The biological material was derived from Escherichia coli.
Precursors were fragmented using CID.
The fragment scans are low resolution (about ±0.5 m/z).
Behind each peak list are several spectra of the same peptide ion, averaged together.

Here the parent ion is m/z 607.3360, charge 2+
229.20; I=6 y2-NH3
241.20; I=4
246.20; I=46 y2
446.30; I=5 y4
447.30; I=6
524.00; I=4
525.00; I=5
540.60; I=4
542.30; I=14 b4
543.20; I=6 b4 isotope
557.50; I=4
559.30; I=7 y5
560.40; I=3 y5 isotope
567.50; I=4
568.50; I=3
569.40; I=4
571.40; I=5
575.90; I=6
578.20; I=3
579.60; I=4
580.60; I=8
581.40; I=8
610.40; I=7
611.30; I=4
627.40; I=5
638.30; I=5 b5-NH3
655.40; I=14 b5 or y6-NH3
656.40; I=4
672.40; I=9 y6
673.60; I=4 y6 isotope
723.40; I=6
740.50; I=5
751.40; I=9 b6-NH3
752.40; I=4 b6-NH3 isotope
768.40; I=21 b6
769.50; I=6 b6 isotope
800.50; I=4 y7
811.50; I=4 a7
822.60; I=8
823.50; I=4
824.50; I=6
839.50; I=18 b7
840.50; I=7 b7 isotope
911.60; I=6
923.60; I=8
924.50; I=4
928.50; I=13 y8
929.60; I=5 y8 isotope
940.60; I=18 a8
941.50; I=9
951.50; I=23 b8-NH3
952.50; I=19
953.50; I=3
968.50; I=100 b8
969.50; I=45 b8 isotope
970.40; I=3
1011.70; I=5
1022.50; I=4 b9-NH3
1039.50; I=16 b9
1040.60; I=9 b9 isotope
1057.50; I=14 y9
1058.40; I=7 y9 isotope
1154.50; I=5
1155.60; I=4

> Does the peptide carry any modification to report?
No.

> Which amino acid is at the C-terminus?
Residue: arginine (R).

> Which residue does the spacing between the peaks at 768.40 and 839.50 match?
They sit 71.10 apart, and that matches alanine (A) (residue mass 71.04).

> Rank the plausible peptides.
REQQLLAEAR
P(correct): 0.99

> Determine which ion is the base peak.
The ion observed at m/z 968.50 is b8. It represents the first 8 residues (REQQLLAE), charge 1+.

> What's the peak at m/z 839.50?
m/z 839.50 is assigned as b7, that is, the first 7 residues (REQQLLA), charge 1+.